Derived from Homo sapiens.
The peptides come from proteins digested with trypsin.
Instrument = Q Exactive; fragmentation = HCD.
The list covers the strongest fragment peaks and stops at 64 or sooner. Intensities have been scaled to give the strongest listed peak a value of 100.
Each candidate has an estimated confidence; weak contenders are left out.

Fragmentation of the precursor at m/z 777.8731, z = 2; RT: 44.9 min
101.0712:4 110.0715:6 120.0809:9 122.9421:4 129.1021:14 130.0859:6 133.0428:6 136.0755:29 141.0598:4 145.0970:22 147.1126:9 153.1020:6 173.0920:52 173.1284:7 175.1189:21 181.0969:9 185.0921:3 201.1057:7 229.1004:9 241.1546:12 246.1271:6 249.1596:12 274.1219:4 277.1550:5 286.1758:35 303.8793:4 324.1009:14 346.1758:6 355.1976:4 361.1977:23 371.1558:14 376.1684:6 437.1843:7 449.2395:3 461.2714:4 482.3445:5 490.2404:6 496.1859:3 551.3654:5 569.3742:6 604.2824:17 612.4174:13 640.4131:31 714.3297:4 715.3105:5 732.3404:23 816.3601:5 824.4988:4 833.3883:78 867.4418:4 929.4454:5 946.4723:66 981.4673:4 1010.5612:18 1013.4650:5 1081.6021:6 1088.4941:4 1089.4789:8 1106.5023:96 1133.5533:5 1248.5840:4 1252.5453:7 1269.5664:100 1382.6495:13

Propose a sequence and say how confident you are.
TAIYC(cam)LTQNEWR
Reliability: 0.99

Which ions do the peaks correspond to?
101.0712 → immonium Q
133.0428 → immonium C(cam)
136.0755 → immonium Y
145.0970 → a2
173.0920 → b2
175.1189 → y1
246.1271 → internal C(cam)L-CO
249.1596 → internal IY-CO
274.1219 → internal C(cam)L
277.1550 → internal IY
286.1758 → b3
324.1009 → internal YC(cam)
361.1977 → y2
437.1843 → internal IYC(cam)
449.2395 → b4
490.2404 → y3
604.2824 → y4
714.3297 → y5-H2O
715.3105 → y5-NH3
732.3404 → y5
816.3601 → y6-NH3
833.3883 → y6
929.4454 → y7-NH3
946.4723 → y7
1088.4941 → y8-H2O
1089.4789 → y8-NH3
1106.5023 → y8
1252.5453 → y9-NH3
1269.5664 → y9
1382.6495 → y10

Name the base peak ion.
m/z: 1269.5664 | Ion: y9 | Description: the last 9 residues (YCLTQNEWR), charge 1+